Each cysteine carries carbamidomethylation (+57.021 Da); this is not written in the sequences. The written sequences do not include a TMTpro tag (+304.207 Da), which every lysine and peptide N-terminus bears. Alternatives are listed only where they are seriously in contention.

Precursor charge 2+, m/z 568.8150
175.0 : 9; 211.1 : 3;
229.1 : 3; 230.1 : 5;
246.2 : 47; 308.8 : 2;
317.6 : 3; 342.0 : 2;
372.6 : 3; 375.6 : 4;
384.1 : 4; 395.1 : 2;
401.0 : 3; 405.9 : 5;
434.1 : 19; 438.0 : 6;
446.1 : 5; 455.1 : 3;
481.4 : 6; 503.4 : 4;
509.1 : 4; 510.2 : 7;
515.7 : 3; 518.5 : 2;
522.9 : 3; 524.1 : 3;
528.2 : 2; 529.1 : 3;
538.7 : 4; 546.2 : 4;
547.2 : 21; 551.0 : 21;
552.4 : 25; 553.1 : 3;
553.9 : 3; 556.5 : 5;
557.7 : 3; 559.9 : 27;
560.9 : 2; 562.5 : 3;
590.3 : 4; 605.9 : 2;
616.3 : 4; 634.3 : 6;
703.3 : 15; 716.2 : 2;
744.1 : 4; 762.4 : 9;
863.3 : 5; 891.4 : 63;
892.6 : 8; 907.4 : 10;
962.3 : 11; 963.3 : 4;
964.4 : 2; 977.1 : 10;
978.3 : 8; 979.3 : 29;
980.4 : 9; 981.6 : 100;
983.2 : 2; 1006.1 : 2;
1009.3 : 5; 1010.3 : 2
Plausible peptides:
1. EISQEAR | 0.99
Modifications: only the fixed ones
Formula: C41[13C]7H82N12[15N]2O17
Matched intensity: 40%
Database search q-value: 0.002
From protein: E3 ubiquitin-protein ligase TRIM21 (TRIM21, P19474)
Residues whose order the peaks leave open: none
Assignments: 175.0 -> y1, 229.1 -> y2-NH3, 246.2 -> y2, 434.1 -> b1, 547.2 -> b2, 559.9 -> precursor-H2O++, 590.3 -> y5, 616.3 -> b3-H2O, 634.3 -> b3, 703.3 -> y6, 762.4 -> b4, 891.4 -> b5, 962.3 -> b6, 963.3 -> b6 iso1

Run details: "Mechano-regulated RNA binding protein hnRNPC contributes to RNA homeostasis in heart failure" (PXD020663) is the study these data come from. The biological source of the sample is Homo sapiens. Digestion: trypsin. Spectra from Orbitrap Fusion Lumos, fragmentation method CID. MS2 resolution: low (0.5 m/z tolerance).